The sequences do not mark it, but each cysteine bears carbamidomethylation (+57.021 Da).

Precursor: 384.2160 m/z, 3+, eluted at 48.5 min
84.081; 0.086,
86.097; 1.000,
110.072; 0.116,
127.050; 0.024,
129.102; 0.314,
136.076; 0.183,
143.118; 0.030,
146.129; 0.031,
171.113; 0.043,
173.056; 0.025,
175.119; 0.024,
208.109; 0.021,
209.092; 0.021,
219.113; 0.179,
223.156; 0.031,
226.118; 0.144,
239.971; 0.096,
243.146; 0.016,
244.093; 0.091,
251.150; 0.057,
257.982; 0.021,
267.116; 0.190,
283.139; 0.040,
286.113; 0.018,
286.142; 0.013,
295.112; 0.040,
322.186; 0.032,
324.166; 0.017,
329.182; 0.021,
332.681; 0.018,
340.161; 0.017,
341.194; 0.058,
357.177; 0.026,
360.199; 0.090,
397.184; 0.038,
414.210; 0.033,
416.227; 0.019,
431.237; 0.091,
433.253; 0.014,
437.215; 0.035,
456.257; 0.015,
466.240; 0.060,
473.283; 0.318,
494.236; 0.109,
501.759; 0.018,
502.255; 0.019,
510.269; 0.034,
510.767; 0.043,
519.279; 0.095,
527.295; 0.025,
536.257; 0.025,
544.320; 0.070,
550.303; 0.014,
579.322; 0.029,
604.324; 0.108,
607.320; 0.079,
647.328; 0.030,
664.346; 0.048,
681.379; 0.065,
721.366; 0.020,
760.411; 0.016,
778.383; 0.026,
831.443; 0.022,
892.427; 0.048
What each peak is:
175.119,y1 +R
433.253,y7^2
519.279,y9^2 +GD
171.113,b2 +LG
286.142,b3 +D
357.177,b4 +A
510.269,y9-H2O^2
510.767,y9-NH3^2
143.118,a2
329.182,a4
244.093,internal-GDA
84.081,immonium K-NH3
86.097,immonium L/I
Matches:
1) LGDAKSTFRR	probable
Modifications: none
Elemental formula: C49H83N17O15
Share of listed intensity explained: 32%
Cleavages seen: 5 of 9
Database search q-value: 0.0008
Measured neutral mass: 1149.626 Da
Order not fixed by the main ion series: K5-R9

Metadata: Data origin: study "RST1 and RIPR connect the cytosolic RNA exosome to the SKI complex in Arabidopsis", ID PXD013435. The sample comes from Arabidopsis thaliana. Sample details: strain: Col-0; material: flower buds. Peptides were generated by digestion with trypsin. Data acquired on Q Exactive.